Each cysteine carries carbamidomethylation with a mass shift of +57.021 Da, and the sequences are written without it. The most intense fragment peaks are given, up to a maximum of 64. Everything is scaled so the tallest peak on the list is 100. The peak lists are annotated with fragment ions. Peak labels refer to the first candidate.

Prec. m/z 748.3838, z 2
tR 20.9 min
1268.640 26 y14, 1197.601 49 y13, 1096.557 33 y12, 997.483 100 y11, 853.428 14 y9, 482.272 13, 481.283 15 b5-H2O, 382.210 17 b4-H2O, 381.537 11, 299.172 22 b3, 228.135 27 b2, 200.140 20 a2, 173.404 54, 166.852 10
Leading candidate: NLATVGSTSTSTGTAK [90%]
Calculated monoisotopic mass: 1494.7526 Da; Backbone bonds with an ion: 5 of 15; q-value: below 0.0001; Protein: Uncharacterized protein (FEAC_00890, A0A0D8FYY8); Organism: Ferrimicrobium acidiphilum; Observed mass: 1494.753 Da; Residues whose order the peaks leave open: N1-L2, G6-S7, T8-K16

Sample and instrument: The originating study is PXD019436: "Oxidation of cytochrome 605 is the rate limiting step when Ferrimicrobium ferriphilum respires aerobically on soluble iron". The biological material was derived from Ferrimicrobium acidiphilum DSM 19497. Sample details: strain: DSM 19497; material: cells. The peptides result from digestion with trypsin. Data were collected with HCD fragmentation on Orbitrap Fusion.